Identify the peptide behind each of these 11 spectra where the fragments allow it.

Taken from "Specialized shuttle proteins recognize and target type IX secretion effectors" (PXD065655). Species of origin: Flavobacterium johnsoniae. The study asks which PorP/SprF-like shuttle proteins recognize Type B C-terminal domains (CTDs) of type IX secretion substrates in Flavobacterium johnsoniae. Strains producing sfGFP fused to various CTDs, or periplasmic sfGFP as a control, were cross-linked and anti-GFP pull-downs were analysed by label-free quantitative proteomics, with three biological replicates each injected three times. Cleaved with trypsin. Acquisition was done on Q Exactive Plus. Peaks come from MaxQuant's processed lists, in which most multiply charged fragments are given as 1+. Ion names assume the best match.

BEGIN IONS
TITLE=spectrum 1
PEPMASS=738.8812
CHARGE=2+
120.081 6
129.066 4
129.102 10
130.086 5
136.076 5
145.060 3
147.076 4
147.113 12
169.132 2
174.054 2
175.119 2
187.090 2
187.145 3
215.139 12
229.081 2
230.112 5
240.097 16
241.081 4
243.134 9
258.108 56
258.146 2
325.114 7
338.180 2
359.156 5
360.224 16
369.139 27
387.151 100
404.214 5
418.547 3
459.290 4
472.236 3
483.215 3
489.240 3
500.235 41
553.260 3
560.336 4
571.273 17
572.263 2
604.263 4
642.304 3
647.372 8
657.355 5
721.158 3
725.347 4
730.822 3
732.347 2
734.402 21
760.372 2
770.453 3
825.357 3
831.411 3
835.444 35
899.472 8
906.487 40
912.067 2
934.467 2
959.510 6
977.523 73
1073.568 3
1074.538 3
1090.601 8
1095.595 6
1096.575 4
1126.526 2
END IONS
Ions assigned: 129.102 -> y1-H2O; 130.086 -> y1-NH3; 147.113 -> y1; 215.139 -> int. EI-CO; 230.112 -> a2; 240.097 -> b2-H2O; 241.081 -> b2-NH3; 243.134 -> int. EI; 258.108 -> b2; 359.156 -> a3; 360.224 -> y3; 369.139 -> b3-H2O; 387.151 -> b3; 459.290 -> y4; 472.236 -> a4; 500.235 -> b4; 553.260 -> b5-H2O; 560.336 -> y5; 571.273 -> b5; 642.304 -> b6; 647.372 -> y6; 725.347 -> b7-H2O; 734.402 -> y7; 835.444 -> y8; 906.487 -> y9; 959.510 -> y10-H2O; 977.523 -> y10; 1073.568 -> y11-NH3; 1090.601 -> y11
Shortlist:
- (fo)-TQEIAATSSTVNVK - highly likely, 85%
Molecular formula: C61H105N17O25 | Precursor mass error: +0.7 ppm | Precursor neutral mass: 1475.748 Da

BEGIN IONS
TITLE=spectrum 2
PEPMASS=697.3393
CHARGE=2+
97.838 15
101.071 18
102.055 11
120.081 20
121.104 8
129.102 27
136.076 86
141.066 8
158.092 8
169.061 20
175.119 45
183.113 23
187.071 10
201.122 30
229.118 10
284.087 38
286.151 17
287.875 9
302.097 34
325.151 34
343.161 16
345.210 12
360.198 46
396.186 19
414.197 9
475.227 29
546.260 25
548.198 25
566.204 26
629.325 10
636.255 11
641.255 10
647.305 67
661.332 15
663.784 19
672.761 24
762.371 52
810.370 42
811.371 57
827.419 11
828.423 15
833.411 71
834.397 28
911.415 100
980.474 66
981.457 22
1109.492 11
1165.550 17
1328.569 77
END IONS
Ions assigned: 102.055 -> a1; 120.081 -> immonium F; 158.092 -> y1-NH3; 175.119 -> y1; 201.122 -> a2; 229.118 -> b2; 325.151 -> b3-H2O; 343.161 -> b3; 396.186 -> b4-H2O; 414.197 -> b4; 661.332 -> y6; 762.371 -> y7; 833.411 -> y8; 980.474 -> y9; 1165.550 -> y11
Shortlist:
- EVNAFATAD(cam)GSVR - more likely than not, 70%
Precursor neutral mass: 1392.664 Da

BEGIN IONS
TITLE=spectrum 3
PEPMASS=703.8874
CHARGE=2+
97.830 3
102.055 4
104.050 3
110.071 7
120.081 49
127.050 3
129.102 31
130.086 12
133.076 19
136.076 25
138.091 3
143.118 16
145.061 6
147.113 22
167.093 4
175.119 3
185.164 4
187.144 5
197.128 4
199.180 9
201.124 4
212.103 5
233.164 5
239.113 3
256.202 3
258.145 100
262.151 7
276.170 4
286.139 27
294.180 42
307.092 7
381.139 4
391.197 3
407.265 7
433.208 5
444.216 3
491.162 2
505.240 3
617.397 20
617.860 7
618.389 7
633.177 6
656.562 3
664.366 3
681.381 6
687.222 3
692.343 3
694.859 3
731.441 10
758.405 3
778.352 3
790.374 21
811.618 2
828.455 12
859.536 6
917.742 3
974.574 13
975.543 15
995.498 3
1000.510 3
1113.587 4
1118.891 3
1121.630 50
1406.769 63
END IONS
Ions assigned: 120.081 -> immonium F; 129.102 -> y1-H2O; 130.086 -> y1-NH3; 145.061 -> a1; 147.113 -> y1; 212.103 -> int. NP; 258.145 -> a2; 276.170 -> y2-H2O; 286.139 -> b2; 294.180 -> y2; 391.197 -> int. FDK; 407.265 -> y3; 433.208 -> b3; 444.216 -> b7++; 505.240 -> int. FDKN; 617.397 -> y5; 617.860 -> y10++; 731.441 -> y6; 790.374 -> b6; 859.536 -> y7; 974.574 -> y8; 1000.510 -> b8; 1113.587 -> b9; 1121.630 -> y9; 1406.769 -> precursor
Shortlist:
- D(cam)LFDKNPLLFK - more likely than not, 75%
- (cam)-DLFDKNPLLFK - less likely, 15%
These differ only in where the modification sits.
Precursor neutral mass: 1405.760 Da

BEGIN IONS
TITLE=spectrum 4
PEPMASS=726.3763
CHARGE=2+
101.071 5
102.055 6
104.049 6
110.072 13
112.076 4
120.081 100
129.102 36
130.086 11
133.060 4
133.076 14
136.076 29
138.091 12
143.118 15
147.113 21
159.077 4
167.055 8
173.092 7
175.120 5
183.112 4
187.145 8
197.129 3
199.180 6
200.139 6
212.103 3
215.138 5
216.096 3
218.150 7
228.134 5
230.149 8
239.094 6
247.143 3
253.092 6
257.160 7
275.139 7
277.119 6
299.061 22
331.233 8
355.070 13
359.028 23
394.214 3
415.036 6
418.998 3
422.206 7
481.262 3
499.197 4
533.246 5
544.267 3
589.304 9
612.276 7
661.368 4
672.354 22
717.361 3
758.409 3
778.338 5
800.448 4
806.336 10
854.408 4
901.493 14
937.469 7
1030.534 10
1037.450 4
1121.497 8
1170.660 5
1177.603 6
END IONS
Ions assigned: 102.055 -> immonium E; 120.081 -> immonium F; 129.102 -> y1-H2O; 130.086 -> y1-NH3; 147.113 -> y1; 200.139 -> y2-H2O; 218.150 -> y2; 230.149 -> int. TK; 247.143 -> a2; 275.139 -> b2; 277.119 -> int. FE; 331.233 -> y3; 394.214 -> a3; 422.206 -> b3; 533.246 -> b4-H2O; 589.304 -> y10++; 672.354 -> y6; 717.361 -> precursor-H2O++; 800.448 -> y7; 901.493 -> y8; 1030.534 -> y9; 1121.497 -> b9; 1177.603 -> y10
Shortlist:
- (fo)-VFFETKPEDLAK - highly likely, 85%
Molecular formula: C68H102N14O21 | Precursor mass error: +2.5 ppm | Precursor neutral mass: 1450.738 Da

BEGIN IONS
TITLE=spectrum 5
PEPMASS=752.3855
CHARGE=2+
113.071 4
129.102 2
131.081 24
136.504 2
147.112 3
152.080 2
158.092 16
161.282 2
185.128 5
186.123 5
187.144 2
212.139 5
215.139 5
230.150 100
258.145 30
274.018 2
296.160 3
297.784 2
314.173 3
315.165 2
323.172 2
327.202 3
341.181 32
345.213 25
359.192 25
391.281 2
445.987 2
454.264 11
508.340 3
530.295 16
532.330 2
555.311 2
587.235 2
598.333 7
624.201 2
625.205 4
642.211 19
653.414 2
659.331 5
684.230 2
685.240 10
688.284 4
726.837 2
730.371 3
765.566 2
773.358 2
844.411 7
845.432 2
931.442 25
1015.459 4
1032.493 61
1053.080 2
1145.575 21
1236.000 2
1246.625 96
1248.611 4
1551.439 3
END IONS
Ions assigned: 129.102 -> y1-H2O; 131.081 -> a1; 147.112 -> y1; 187.144 -> int. TI-CO; 215.139 -> int. TI; 230.150 -> a2; 258.145 -> b2; 327.202 -> y3-H2O; 341.181 -> b3-H2O; 345.213 -> y3; 359.192 -> b3; 454.264 -> b4-H2O; 530.295 -> y5; 555.311 -> b5-H2O; 659.331 -> y6; 730.371 -> y7; 844.411 -> y8; 845.432 -> b8; 931.442 -> y9; 1015.459 -> y10-NH3; 1032.493 -> y10; 1145.575 -> y11; 1246.625 -> y12
Shortlist:
- (cam)-TVTITSNAEGQPTK - about even, 45%
Precursor neutral mass: 1502.756 Da

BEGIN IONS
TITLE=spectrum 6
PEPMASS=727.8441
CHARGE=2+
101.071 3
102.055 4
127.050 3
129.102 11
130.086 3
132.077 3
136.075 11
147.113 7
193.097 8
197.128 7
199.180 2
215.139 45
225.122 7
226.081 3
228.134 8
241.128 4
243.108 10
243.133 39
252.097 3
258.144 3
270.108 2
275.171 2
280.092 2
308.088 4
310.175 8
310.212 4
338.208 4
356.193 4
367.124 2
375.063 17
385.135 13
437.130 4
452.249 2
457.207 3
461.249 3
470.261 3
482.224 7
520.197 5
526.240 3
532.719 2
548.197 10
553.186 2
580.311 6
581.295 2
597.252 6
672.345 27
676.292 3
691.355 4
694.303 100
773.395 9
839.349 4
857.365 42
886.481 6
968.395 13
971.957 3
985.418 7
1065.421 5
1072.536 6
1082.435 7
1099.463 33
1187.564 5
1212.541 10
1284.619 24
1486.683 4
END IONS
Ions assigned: 101.071 -> immonium Q; 102.055 -> a1; 129.102 -> y1-H2O; 130.086 -> y1-NH3; 136.075 -> immonium Y; 147.113 -> y1; 215.139 -> a2; 225.122 -> b2-H2O; 228.134 -> int. IN; 243.108 -> int. NQ; 243.133 -> b2; 310.175 -> y2; 338.208 -> b3-H2O; 356.193 -> int. INQ; 385.135 -> int. PDD(cam); 452.249 -> b4-H2O; 470.261 -> b4; 482.224 -> y3; 548.197 -> int. YPDD(cam); 580.311 -> b5-H2O; 581.295 -> b5-NH3; 597.252 -> y4; 676.292 -> y5-H2O; 694.303 -> y5; 839.349 -> y6-H2O; 857.365 -> y6; 968.395 -> y7-NH3; 985.418 -> y7; 1082.435 -> y8-NH3; 1099.463 -> y8; 1212.541 -> y9
Shortlist:
- ELINQYPDD(cam)YK - more likely than not, 75%
Precursor neutral mass: 1453.674 Da

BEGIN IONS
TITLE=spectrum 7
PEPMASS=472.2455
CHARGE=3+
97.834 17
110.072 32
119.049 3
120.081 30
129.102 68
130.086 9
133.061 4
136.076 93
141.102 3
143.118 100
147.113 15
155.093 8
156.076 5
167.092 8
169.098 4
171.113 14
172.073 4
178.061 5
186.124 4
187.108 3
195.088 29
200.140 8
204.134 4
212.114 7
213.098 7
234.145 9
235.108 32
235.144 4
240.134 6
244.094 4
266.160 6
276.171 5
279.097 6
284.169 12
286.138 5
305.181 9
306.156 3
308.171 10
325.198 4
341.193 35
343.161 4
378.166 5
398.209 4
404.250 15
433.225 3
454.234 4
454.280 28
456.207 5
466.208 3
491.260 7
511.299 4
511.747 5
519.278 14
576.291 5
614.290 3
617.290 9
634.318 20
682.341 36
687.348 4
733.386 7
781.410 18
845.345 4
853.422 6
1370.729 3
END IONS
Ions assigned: 129.102 -> y1-H2O; 130.086 -> y1-NH3; 136.076 -> immonium Y; 147.113 -> y1; 234.145 -> y2; 286.138 -> int. DVA; 305.181 -> y3; 343.161 -> int. N(deam)NL; 378.166 -> int. VYD; 404.250 -> y4; 454.234 -> b4-NH3; 519.278 -> y5; 617.290 -> b5-NH3; 634.318 -> b5; 682.341 -> y6; 733.386 -> b6; 781.410 -> y7
Shortlist:
- KN(deam)NLYVYDVASK - more likely than not, 70%
- KNN(deam)LYVYDVASK - less likely, 25%
These differ only in where the modification sits.
Precursor neutral mass: 1413.715 Da

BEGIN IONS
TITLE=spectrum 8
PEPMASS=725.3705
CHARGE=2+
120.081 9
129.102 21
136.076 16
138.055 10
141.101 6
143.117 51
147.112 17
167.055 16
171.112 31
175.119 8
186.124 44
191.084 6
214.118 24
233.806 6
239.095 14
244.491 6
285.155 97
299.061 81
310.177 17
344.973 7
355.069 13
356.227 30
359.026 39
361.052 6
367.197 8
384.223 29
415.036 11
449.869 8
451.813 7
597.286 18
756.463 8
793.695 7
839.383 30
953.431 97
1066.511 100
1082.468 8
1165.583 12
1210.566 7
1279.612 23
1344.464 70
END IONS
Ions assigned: 129.102 -> y1-H2O; 136.076 -> immonium Y; 143.117 -> a2; 147.112 -> y1; 171.112 -> b2; 186.124 -> int. VN-CO; 214.118 -> int. VN; 285.155 -> b3; 310.177 -> y2; 356.227 -> a4; 367.197 -> b4-NH3; 384.223 -> b4; 597.286 -> y4; 839.383 -> y6; 953.431 -> y7; 1066.511 -> y8; 1165.583 -> y9
Shortlist:
- AVNVLNNQTE(cam)YK - more likely than not, 75%
Precursor neutral mass: 1448.726 Da

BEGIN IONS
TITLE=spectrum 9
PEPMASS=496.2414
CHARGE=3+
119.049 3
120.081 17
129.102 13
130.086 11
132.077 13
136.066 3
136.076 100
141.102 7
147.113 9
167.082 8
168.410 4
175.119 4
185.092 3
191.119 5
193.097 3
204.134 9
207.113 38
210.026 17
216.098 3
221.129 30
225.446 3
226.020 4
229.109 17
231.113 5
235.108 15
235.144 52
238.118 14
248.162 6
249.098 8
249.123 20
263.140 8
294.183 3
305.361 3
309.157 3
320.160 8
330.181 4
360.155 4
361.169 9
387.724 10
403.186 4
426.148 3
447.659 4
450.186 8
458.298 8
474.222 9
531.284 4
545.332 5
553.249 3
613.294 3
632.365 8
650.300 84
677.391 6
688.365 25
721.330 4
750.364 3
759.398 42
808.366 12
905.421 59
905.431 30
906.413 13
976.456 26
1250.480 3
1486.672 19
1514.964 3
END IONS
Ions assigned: 120.081 -> immonium F; 136.076 -> immonium Y; 167.082 -> int. PS-H2O; 175.119 -> y1; 185.092 -> int. PS; 221.129 -> int. TF-CO; 231.113 -> int. TF-H2O; 235.144 -> a2; 249.123 -> int. TF; 263.140 -> b2; 320.160 -> int. TFA; 361.169 -> y7++; 553.249 -> y5; 613.294 -> b12++; 650.300 -> y6; 721.330 -> y7; 808.366 -> y8; 905.421 -> y9; 976.456 -> y10
Shortlist:
- YVTFAPSAPGHD(-h2o)SR - about even, 55%
- YVTFAPSAPGHDS(-h2o)R - less likely, 25%
These differ only in where the modification sits.
Precursor neutral mass: 1485.702 Da

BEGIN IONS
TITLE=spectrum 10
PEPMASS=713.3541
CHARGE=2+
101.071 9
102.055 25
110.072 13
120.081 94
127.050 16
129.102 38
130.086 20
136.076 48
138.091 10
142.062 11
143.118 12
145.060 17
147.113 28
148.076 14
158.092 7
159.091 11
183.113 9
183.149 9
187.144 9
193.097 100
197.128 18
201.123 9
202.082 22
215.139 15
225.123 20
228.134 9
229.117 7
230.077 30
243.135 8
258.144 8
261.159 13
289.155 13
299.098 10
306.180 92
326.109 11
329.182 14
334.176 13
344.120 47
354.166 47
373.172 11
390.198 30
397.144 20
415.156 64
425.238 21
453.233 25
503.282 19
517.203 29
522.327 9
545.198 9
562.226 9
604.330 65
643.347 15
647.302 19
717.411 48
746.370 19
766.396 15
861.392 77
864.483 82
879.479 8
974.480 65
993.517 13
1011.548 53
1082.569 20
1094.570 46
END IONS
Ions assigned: 102.055 -> immonium E; 120.081 -> immonium F; 129.102 -> y1-H2O; 130.086 -> y1-NH3; 145.060 -> a1; 147.113 -> y1; 187.144 -> int. IT-CO; 197.128 -> int. IT-H2O; 202.082 -> a2; 215.139 -> int. IT; 228.134 -> int. LN; 230.077 -> b2; 258.144 -> y2-H2O; 261.159 -> int. FI; 326.109 -> b3-H2O; 329.182 -> int. TLN; 344.120 -> b3; 373.172 -> y3-NH3; 390.198 -> y3; 397.144 -> b4-H2O; 415.156 -> b4; 503.282 -> y4; 545.198 -> b5-NH3; 562.226 -> b5; 604.330 -> y5; 717.411 -> y6; 864.483 -> y7; 1011.548 -> y8
Shortlist:
- D(cam)GNAFFITLNEK - about even, 50%
- (cam)-DGNAFFITLNEK - less likely, 20%
These differ only in where the modification sits.
Precursor neutral mass: 1424.694 Da

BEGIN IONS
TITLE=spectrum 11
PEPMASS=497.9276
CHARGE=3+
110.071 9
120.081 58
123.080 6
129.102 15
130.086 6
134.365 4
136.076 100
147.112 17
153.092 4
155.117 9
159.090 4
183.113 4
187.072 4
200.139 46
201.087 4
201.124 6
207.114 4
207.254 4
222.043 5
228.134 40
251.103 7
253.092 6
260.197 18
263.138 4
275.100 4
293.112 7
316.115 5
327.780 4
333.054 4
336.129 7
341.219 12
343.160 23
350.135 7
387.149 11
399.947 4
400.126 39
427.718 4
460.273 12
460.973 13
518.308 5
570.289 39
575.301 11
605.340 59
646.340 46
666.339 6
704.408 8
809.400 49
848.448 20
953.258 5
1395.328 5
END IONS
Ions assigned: 129.102 -> y1-H2O; 130.086 -> y1-NH3; 136.076 -> immonium Y; 147.112 -> y1; 187.072 -> int. AD; 200.139 -> a2; 201.087 -> int. AE; 228.134 -> b2; 260.197 -> y2; 316.115 -> int. DAE; 341.219 -> b3; 343.160 -> int. LND; 350.135 -> int. YAD; 387.149 -> int. ADAE; 460.273 -> y4; 570.289 -> b5; 575.301 -> y5; 646.340 -> y6; 666.339 -> b6-NH3; 809.400 -> y7
Shortlist:
- (cam)-GLLNDIYADAEIK - more likely than not, 70%
Precursor neutral mass: 1490.761 Da